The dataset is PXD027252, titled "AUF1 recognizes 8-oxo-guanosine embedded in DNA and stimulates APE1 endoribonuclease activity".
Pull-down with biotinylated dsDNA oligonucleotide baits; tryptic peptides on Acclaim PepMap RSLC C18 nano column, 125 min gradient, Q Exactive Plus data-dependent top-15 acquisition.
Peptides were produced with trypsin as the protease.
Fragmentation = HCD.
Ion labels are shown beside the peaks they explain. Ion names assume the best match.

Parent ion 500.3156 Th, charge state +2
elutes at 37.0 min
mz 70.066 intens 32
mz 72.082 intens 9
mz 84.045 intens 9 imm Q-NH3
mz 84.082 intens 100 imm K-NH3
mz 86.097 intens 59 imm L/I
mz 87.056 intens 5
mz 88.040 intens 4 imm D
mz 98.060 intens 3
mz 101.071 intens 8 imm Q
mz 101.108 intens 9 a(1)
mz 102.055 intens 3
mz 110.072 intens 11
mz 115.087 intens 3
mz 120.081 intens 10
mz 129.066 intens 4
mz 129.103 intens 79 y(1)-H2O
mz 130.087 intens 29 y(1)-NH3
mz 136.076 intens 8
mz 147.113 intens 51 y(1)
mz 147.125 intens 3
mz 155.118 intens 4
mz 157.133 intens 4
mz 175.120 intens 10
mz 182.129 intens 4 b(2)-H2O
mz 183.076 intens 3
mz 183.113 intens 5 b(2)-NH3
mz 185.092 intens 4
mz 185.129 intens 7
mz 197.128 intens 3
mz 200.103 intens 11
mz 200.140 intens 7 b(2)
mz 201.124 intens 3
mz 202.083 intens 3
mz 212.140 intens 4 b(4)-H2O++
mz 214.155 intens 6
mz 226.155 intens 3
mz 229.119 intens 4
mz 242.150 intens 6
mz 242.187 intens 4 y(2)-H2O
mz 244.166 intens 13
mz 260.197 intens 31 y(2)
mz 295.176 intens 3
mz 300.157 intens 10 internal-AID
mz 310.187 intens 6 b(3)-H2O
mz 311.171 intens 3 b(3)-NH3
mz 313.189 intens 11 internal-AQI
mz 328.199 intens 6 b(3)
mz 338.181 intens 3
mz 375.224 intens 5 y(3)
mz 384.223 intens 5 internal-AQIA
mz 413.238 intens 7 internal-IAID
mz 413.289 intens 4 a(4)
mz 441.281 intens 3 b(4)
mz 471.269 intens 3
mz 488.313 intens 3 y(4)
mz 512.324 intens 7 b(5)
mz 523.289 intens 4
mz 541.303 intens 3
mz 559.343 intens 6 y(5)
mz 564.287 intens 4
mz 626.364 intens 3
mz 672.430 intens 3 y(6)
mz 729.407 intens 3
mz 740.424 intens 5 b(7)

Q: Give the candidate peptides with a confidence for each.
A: KAQIAIDIK
Confidence in the match: 99%

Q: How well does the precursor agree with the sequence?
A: We calculate m/z 500.3135, so the error is +4.2 ppm.

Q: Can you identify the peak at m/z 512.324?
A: m/z 512.324 is identified as b(5), representing the first 5 residues (KAQIA), charge 1+.

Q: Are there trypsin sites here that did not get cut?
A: Missed after K1; count 1.